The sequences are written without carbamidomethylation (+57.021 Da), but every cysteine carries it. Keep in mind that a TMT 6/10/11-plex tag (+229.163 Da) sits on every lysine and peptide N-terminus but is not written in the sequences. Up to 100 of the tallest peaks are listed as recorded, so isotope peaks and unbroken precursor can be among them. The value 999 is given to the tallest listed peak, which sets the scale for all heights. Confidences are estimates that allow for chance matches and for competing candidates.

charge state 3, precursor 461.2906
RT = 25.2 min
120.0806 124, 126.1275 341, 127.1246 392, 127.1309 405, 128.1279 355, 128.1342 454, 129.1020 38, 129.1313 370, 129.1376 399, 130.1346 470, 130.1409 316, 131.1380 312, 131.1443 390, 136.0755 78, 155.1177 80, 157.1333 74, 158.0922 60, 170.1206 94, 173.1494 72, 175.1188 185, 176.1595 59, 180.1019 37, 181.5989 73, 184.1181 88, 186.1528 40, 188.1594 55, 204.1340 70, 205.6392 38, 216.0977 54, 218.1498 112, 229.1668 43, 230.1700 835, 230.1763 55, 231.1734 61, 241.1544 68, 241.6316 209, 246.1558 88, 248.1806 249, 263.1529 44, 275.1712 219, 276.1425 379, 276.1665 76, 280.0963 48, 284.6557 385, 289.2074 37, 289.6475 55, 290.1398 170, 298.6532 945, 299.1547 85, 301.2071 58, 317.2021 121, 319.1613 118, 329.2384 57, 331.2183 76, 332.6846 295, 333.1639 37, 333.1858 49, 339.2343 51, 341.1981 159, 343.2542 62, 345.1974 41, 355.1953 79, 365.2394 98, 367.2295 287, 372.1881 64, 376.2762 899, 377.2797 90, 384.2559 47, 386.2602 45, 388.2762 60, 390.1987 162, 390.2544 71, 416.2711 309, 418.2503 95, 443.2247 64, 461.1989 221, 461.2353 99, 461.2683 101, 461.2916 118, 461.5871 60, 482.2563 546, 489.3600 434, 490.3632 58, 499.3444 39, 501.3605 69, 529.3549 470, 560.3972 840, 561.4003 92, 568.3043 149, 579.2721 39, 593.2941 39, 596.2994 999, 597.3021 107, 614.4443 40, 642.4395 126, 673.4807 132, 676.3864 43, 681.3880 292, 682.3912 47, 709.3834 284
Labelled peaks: 596.2994 b3 | 298.6532 b3++ | 376.2762 y1 | 560.3972 y3 | 230.1700 cleaved tag | 482.2563 b2 | 130.1346 tag reporter | 128.1342 tag reporter | 489.3600 y2 | 127.1309 tag reporter | 129.1376 tag reporter | 127.1246 tag reporter | 131.1443 tag reporter | 129.1313 tag reporter | 128.1279 tag reporter | 126.1275 tag reporter | 130.1409 tag reporter | 131.1380 tag reporter | 681.3880 a4 | 367.2295 b1 | 709.3834 b4 | 241.6316 b2++ | 290.1398 b3-NH3++ | 568.3043 a3 | 673.4807 y4 | 461.2916 precursor+++ | 597.3021 b3 isotope | 561.4003 y3 isotope | 377.2797 y1 isotope | 184.1181 b1++ | 299.1547 b3++ isotope | 355.1953 b4++ | 231.1734 cleaved tag isotope | 490.3632 y2 isotope | 289.6475 b3-H2O++ | 339.2343 a1 | 682.3912 a4 isotope | 579.2721 b3-NH3
Rank 1: HDNIIAIK [99%]
Mods: only the fixed ones | Molecular formula: C57[13C]8H110N14[15N]2O16 | Matched intensity: 65% | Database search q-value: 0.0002 | Protein match: Mitogen-activated protein kinase 7 (Mapk7, P0C865) | Organism: Rattus norvegicus | Residues whose order the peaks leave open: none

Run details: This sample is of Rattus norvegicus origin. Conditions of this sample: material: whole brain. Enzyme used for proteolysis: trypsin. The spectra come from Orbitrap Fusion, and fragmentation was by HCD.